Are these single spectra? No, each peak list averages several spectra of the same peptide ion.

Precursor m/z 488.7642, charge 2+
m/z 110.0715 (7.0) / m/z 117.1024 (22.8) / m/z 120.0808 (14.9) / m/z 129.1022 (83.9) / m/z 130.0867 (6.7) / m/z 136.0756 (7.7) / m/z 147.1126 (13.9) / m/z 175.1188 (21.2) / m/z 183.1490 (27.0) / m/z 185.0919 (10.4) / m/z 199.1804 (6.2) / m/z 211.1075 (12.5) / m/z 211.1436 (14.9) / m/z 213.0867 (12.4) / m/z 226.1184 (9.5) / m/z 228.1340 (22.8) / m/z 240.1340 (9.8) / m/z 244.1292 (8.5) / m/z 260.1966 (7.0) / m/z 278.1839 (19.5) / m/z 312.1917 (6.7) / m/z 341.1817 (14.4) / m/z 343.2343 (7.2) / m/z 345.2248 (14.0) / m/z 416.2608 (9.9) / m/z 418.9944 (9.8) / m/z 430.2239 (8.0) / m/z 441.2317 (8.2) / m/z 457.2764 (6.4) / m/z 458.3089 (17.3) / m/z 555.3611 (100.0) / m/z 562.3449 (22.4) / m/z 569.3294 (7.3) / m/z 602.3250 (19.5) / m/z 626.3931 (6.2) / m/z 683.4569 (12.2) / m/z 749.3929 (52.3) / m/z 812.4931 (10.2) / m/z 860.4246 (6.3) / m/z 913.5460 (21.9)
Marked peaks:
- 175.1188: y1
- 345.2248: y3
- 416.2608: y4
- 602.3250: y6
- 749.3929: y7
- 228.1340: b2
- 860.4246: y8-NH3
- 430.2239: y8-H2O^2+
- 211.1075: b2-NH3
- 120.0808: F immonium
Top hit: VQFGEAIGR 0.99
Modifications: none
Calculated mass: 975.5138 Da
Protein match: Crotonobetainyl-CoA reductase (caiA, P60584)
Residues the ladder does not order: V1-Q2, G4-E5, I7-G8

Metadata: Organism(s): Escherichia coli. Peptides were fragmented with HCD.